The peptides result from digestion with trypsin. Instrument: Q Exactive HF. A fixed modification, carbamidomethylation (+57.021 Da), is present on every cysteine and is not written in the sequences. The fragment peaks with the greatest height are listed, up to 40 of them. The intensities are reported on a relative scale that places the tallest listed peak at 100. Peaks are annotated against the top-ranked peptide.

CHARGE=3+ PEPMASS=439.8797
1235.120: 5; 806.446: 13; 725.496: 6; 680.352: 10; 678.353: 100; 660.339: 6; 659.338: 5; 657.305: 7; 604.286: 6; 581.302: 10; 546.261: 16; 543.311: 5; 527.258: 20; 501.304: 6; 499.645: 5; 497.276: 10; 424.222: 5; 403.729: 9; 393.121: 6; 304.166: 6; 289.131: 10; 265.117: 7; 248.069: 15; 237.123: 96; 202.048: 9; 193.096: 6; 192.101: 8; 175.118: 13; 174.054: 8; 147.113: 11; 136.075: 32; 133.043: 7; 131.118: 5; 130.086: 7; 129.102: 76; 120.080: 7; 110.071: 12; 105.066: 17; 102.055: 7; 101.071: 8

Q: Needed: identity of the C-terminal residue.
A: R (arginine).

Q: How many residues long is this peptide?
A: Length: 11 residues.

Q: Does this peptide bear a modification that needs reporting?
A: No modifications to list.

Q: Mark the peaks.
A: 133.043 = imm. C(cam), 136.075 = imm. Y, 175.118 = y1, 237.123 = a2, 248.069 = internal-SC, 265.117 = b2, 289.131 = internal-CK, 403.729 = y7²⁺, 527.258 = y9²⁺, 581.302 = y5, 660.339 = y6-H2O, 678.353 = y6, 806.446 = y7

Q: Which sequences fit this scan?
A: TYSCKPGYVSR
Probability correct: 99%
Other possibilities: none close

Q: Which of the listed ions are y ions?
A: y1, y5, y6, y7 and y9.

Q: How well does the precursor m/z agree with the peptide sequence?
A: The theoretical m/z is 439.8801, which gives an error of -0.8 ppm.